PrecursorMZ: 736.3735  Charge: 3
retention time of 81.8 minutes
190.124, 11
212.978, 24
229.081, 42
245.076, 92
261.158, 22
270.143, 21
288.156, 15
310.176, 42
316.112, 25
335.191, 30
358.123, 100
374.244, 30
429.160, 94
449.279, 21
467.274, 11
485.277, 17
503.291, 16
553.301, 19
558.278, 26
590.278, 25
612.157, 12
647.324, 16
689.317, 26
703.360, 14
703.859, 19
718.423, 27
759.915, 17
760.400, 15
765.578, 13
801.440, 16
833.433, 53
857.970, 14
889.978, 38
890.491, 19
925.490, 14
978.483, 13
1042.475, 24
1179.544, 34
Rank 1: [Acetyl]-ADEALFLLLHNEM[Oxidation]VSGVYK (99%)
Bond coverage: 10 of 18
Source protein: Trafficking protein particle complex subunit 6B (TRAPPC6B, Q32L78)
Organism: Bos taurus
Precursor neutral mass: 2206.099 Da
Peak labels:
- 229.081: b2
- 245.076: int DE
- 261.158: int LF
- 310.176: y2
- 316.112: int DEA
- 358.123: b3
- 374.244: int LFL
- 429.160: b4
- 553.301: y5
- 558.278: y10-CH4SO++
- 590.278: y10++
- 689.317: b6
- 703.360: y12++
- 703.859: y12++ isotope
- 759.915: y13++
- 801.440: y14-CH4SO++
- 833.433: y14++
- 889.978: y15++
- 925.490: y16++
- 978.483: y9-CH4SO
- 1042.475: y9
- 1179.544: y10

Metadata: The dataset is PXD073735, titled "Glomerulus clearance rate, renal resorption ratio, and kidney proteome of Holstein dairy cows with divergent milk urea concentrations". The material is from Bos taurus. For digestion, trypsin was used. Tandem mass spectra were obtained on Q Exactive HF.